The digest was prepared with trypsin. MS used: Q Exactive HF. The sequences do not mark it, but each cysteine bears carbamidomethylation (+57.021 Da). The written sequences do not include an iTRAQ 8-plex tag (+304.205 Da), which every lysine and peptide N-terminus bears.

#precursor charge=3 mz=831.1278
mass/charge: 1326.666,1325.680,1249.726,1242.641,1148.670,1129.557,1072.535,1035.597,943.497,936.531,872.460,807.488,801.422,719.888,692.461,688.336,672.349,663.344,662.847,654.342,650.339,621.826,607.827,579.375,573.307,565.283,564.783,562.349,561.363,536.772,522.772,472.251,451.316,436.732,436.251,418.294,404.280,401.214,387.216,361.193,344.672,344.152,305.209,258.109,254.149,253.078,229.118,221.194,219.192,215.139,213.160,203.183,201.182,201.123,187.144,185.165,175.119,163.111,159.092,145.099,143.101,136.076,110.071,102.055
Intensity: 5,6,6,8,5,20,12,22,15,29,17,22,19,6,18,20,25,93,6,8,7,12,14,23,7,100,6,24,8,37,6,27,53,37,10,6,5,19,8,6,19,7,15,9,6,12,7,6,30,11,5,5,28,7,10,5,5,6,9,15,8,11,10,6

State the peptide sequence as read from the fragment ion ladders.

The 3+ precursor at m/z 831.1278 corresponds to a neutral mass of 2490.362 Da.

y ions in order from the C-terminus, measured from water plus a proton (19.018):
y1 451.316: +432.298 = K(+304.21)
y2 579.375: +128.059 = Q
y3 692.461: +113.086 = L/I
y4 807.488: +115.027 = D
y5 936.531: +129.043 = E
y6 1035.597: +99.066 = V
y7 1148.670: +113.073 = L/I
y8 1249.726: +101.056 = T
Last y ion to MH+: 1241.64 = an open gap

b series, read from the N-terminus, beginning at a proton (1.007):
b1 436.251: +435.244 = M with the terminal +304.21
b2 573.307: +137.056 = H
b3 688.336: +115.029 = D
b4 801.422: +113.086 = L/I
b5 872.460: +71.038 = A
b6 943.497: +71.037 = A
b7 1072.535: +129.038 = E
b8 1129.557: +57.022 = G
b9 1242.641: +113.084 = L/I

Result: MHDIAAEGITIVEDIQK, 2490.361 Da (calculated). The ladders do not distinguish L from I.

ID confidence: 0.99
Peak annotations:
b8^2 565.283
b10-18^2 663.344
y1 451.316
b5^2 436.732
b7^2 536.772
y5 936.531
b6^2 472.251
b10^2 672.349
y2-17 562.349
y2 579.375
y6 1035.597
y4 807.488
b8 1129.557
b3 688.336
b3^2 344.672
b4^2 401.214
b4 801.422
y3 692.461
b5 872.460
b6 943.497
whole tag 305.209
b7 1072.535
b9^2 621.826
internal-IT 215.139
b1 436.251
internal-IT-28 187.144
Imm-H 110.071
internal-AEG 258.109
b9 1242.641
y2-18 561.363
b2 573.307
internal-DI 229.118
internal-DI-28 201.123
Imm-E 102.055
b11-18^2 719.888
b10-18 1325.680
y8 1249.726
internal-IV-28 185.165
y7 1148.670
internal-IV 213.160